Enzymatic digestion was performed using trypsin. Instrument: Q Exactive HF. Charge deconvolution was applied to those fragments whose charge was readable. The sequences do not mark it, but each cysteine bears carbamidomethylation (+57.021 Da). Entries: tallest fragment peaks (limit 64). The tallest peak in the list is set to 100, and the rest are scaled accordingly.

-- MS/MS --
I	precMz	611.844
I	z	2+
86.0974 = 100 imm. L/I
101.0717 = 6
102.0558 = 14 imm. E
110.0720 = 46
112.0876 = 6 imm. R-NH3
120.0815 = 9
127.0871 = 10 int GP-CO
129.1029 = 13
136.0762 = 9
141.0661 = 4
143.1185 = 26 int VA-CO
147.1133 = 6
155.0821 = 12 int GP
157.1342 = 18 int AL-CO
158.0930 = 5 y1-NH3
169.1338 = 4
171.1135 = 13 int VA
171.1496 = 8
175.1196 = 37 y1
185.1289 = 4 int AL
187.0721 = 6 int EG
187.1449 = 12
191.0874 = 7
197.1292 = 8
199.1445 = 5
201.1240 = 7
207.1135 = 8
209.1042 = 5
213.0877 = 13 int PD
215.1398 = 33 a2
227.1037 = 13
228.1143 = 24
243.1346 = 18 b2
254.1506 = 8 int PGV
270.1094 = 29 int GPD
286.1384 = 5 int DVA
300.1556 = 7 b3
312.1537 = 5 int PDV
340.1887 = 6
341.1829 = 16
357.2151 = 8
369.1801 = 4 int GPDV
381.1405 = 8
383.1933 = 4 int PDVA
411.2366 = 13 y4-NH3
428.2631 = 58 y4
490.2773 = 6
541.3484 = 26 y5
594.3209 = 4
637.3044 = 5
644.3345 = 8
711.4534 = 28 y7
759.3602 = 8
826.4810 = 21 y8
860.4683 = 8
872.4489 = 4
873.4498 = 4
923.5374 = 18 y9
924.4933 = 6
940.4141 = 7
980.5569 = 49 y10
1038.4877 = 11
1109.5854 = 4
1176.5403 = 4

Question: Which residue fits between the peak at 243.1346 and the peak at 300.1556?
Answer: Subtraction gives 57.0210, which matches the residue mass of glycine (G) (57.0215).

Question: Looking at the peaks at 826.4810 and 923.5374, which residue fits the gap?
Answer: Gap 97.0564: proline (P), residue mass 97.0528.

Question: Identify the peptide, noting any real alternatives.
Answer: LEGPDVALPGVR
Estimated confidence: 0.99
Alternatives: none found

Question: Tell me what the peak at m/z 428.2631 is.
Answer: The m/z 428.2631 peak is y4, meaning the last 4 residues (PGVR), charge 1+.

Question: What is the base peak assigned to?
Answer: Identity of m/z 86.0974: imm. L/I - the immonium ion of leucine or isoleucine.

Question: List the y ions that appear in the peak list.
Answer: y1, y4, y5, y7, y8, y9 and y10.